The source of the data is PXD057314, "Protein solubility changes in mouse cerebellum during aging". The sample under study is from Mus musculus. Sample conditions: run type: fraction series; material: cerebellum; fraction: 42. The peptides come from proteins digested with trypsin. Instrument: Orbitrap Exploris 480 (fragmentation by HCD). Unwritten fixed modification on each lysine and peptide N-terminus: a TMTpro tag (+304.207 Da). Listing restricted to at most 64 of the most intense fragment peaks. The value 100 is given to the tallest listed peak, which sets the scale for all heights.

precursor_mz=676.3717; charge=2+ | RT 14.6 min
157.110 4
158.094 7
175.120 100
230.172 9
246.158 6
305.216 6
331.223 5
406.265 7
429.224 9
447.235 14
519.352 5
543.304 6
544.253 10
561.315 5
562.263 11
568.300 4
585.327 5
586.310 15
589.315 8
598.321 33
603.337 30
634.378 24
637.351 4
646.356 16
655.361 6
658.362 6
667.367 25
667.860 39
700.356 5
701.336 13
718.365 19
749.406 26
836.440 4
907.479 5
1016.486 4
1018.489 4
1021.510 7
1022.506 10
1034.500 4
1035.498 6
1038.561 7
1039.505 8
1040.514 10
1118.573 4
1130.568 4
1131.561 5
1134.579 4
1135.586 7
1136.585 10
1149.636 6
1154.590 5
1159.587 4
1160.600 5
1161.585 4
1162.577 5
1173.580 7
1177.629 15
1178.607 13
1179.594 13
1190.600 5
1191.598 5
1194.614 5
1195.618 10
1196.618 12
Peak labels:
| m/z | ion |
|---|---|
| 157.110 | y1-H2O+ |
| 158.094 | y1-NH3+ |
| 175.120 | y1+ |
| 305.216 | whole tag |
| 331.223 | y2+ |
| 406.265 | b1+ |
| 429.224 | int(SANR) |
| 519.352 | b2+ |
| 585.327 | y5-H2O+ |
| 586.310 | y5-NH3+ |
| 589.315 | b8++ |
| 603.337 | y5+ |
| 634.378 | b3+ |
| 667.367 | precursor-H2O++ |
| 667.860 | precursor-NH3++ |
| 700.356 | y6-H2O+ |
| 701.336 | y6-NH3+ |
| 718.365 | y6+ |
| 749.406 | b4+ |
| 836.440 | b5+ |
| 907.479 | b6+ |
| 1149.636 | a8+ |
| 1160.600 | b8-NH3+ |
| 1177.629 | b8+ |
Match: TLDDSANRR (confidence 0.99)
Modified residues: only the fixed ones
Formula: C48[13C]7H95N17[15N]2O20
Share of listed intensity explained: 55%
Cleavages seen: 8 of 8
Source protein: Adenylosuccinate lyase (Adsl, P54822)
Order taken from the database: none